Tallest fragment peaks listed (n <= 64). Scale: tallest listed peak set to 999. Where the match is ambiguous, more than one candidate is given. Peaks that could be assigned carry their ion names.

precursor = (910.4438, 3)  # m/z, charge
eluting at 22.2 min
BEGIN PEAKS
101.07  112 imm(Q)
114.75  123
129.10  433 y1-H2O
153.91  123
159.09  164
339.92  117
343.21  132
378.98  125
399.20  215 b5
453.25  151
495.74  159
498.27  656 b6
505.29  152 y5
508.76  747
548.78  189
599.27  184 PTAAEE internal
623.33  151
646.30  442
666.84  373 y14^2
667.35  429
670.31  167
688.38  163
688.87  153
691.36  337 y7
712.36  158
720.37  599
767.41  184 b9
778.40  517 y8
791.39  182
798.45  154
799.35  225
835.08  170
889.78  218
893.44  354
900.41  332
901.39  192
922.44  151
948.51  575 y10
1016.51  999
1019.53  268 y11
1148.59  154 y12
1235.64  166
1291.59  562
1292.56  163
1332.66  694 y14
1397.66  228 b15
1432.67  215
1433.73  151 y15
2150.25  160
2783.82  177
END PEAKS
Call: AAAGQVPTAAEEAETPSEAGISGETGISK
ID confidence: high
Mods: none
Monoisotopic mass: 2728.3039 Da
Precursor error: +2.1 ppm
Explained intensity: 38%
Backbone bonds with an ion: 11 of 28
Protein: 3-isopropylmalate dehydratase (DEACI_0558, A0A8S0XX40)
Taxon: Acididesulfobacillus acetoxydans
Stretches of unproven order: A1-Q5, P7-A9, A10-E14, P16-S17, G20-I21, G23-E24, T25-K29

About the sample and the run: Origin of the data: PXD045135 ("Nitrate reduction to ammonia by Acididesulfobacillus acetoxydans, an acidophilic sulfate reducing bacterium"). Species sampled: Acididesulfobacillus acetoxydans. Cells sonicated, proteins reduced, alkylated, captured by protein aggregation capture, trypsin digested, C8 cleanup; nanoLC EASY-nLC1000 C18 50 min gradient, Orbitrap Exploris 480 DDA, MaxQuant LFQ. Conditions of this sample: strain: DSM 29876; material: cells; medium: anoxic basal medium with glycerol and yeast extract; time: mid-exponential phase; treatment: nitrate as electron acceptor (20 mM nitrate). The peptides come from proteins digested with trypsin. The instrument was Orbitrap Exploris 480, and the fragmentation method was HCD.